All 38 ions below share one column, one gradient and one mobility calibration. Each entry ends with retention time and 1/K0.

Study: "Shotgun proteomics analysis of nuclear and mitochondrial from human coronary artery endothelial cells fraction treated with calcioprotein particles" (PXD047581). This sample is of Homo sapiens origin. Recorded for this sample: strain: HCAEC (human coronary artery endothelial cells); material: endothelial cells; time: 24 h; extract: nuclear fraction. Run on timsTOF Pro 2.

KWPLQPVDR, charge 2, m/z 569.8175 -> 1/K0 0.901, RT 19.3 min
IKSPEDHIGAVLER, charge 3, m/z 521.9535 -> 1/K0 0.786, RT 19.0 min
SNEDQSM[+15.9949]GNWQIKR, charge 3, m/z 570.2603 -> 1/K0 0.786, RT 11.7 min
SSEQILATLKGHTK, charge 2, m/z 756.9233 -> 1/K0 1.072, RT 17.5 min
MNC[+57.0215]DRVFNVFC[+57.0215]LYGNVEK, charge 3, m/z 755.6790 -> 1/K0 1.000, RT 43.0 min
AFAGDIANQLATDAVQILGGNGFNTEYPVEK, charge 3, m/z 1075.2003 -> 1/K0 1.217, RT 53.6 min
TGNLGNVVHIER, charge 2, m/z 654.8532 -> 1/K0 0.979, RT 18.4 min
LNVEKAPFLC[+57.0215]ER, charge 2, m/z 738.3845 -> 1/K0 0.999, RT 25.6 min
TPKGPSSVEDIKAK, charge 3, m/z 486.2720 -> 1/K0 0.836, RT 9.9 min
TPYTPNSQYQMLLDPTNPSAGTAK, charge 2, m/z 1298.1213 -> 1/K0 1.292, RT 37.1 min
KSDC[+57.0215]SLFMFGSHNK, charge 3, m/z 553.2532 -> 1/K0 0.832, RT 20.9 min
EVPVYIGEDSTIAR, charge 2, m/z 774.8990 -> 1/K0 1.023, RT 30.7 min
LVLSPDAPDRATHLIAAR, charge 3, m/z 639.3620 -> 1/K0 0.918, RT 29.0 min
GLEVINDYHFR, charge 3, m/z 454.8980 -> 1/K0 0.769, RT 28.7 min
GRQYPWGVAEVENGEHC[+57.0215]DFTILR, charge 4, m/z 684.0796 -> 1/K0 0.938, RT 37.9 min
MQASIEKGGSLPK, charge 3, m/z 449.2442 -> 1/K0 0.792, RT 13.0 min
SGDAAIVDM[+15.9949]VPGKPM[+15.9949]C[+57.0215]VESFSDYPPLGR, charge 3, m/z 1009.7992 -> 1/K0 1.047, RT 38.9 min
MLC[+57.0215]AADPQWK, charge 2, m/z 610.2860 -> 1/K0 0.917, RT 22.3 min
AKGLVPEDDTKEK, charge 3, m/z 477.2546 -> 1/K0 0.772, RT 8.5 min
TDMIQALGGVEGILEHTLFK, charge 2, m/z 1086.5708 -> 1/K0 1.311, RT 53.7 min
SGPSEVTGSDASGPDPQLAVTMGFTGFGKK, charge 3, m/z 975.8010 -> 1/K0 1.158, RT 41.7 min
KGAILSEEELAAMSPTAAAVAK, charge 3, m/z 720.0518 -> 1/K0 1.029, RT 36.6 min
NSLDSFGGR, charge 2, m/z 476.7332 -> 1/K0 0.825, RT 14.6 min
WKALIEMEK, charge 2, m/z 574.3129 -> 1/K0 0.914, RT 23.8 min
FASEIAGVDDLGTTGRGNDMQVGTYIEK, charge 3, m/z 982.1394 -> 1/K0 1.027, RT 37.8 min
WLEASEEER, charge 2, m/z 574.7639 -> 1/K0 0.902, RT 15.8 min
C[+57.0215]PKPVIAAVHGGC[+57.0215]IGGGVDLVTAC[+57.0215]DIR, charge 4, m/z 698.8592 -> 1/K0 0.919, RT 34.5 min
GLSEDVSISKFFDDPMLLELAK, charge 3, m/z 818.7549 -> 1/K0 0.956, RT 52.0 min
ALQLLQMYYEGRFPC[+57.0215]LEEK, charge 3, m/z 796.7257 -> 1/K0 0.951, RT 46.6 min
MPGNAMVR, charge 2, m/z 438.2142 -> 1/K0 0.773, RT 12.0 min
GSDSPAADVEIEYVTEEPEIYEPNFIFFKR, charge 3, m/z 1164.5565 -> 1/K0 1.087, RT 51.0 min
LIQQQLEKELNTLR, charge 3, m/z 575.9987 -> 1/K0 0.856, RT 35.2 min
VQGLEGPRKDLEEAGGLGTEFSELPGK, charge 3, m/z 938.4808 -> 1/K0 1.040, RT 35.9 min
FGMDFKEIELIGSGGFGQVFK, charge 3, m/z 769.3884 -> 1/K0 0.927, RT 51.4 min
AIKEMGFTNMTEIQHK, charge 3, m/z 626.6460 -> 1/K0 0.897, RT 22.5 min
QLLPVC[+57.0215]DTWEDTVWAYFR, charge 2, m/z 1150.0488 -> 1/K0 1.243, RT 52.8 min
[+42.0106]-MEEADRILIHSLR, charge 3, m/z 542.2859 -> 1/K0 0.835, RT 41.7 min
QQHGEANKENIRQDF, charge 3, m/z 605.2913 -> 1/K0 0.829, RT 9.7 min